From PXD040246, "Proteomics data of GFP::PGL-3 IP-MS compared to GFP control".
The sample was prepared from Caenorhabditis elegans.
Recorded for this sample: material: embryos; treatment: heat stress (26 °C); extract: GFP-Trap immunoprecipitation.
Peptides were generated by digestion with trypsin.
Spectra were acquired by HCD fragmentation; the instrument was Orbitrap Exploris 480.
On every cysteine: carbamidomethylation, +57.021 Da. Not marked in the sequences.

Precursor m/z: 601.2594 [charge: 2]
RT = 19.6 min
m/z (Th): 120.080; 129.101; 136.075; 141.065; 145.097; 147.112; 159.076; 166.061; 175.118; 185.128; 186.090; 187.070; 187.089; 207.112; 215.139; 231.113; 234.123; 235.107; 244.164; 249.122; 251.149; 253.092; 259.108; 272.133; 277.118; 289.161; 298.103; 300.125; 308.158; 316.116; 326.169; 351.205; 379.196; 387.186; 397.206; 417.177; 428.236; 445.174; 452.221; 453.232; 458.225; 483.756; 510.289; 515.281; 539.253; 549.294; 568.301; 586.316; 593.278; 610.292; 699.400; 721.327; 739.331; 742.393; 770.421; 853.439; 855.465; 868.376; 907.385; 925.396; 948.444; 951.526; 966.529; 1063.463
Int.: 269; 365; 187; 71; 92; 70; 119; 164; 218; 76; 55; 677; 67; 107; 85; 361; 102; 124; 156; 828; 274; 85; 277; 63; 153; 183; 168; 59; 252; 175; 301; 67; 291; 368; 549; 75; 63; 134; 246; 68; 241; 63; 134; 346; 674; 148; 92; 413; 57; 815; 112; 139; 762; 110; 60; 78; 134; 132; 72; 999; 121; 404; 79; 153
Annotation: 120.080 [immonium F] | 136.075 [immonium Y] | 141.065 [internal-AS-H2O] | 159.076 [internal-AS] | 175.118 [y1] | 187.070 [internal-GE] | 249.122 [a2] | 259.108 [b2-H2O] | 272.133 [y2-NH3] | 277.118 [b2] | 289.161 [y2] | 445.174 [b4-H2O] | 452.221 [y3] | 539.253 [y4] | 610.292 [y5] | 721.327 [y6-H2O] | 739.331 [y6] | 868.376 [y7] | 907.385 [y8-H2O] | 925.396 [y8]
Peptide call: EFGEEASYNR
Match probability: 0.99
Not ruled out: none close
Modifications: none; Formula: C51H72N14O20; Calculated monoisotopic mass: 1200.5047 Da; Share of listed intensity explained: 49%; Cleavages seen: 8 of 9; Source protein: Probable replication factor A 73 kDa subunit (rpa-1, Q19537); Residues: 187-196; Precursor neutral mass: 1200.504 Da